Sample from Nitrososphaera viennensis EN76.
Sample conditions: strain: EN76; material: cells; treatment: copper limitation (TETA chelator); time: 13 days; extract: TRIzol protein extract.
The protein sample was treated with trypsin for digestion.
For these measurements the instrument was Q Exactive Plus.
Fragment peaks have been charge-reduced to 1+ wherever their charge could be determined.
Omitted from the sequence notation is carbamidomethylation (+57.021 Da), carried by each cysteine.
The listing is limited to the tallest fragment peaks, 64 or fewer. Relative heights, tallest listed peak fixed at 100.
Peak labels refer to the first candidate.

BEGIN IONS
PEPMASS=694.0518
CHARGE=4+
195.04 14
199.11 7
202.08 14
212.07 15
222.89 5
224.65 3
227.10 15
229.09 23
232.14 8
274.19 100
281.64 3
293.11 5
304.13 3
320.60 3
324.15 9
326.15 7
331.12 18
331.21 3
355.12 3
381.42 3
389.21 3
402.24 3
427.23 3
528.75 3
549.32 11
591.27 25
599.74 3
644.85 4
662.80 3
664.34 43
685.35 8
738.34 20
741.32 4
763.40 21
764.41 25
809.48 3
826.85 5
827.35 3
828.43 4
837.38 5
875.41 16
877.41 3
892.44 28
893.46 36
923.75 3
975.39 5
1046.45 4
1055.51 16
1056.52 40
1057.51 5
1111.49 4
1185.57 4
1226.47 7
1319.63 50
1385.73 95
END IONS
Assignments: 274.19 is y2, 389.21 is y3, 591.27 is y5, 738.34 is y6, 875.41 is y7, 1319.63 is y11, 837.38 is y14 2+, 1111.49 is y18 2+, 741.32 is y18 3+, 229.09 is b2, 326.15 is b3, 1057.51 is y9-H2O, 212.07 is b2-NH3, 324.15 is internal PPE, 355.12 is internal CGH
Sequence: NNPPEPCQYCGHPFSLHFSDDVR
Estimated confidence: strong
Runners-up: none in contention
Monoisotopic mass: 2772.1809 Da; Precursor error: -1.0 ppm; Protein's organism: Nitrososphaera viennensis; Precursor neutral mass: 2772.178 Da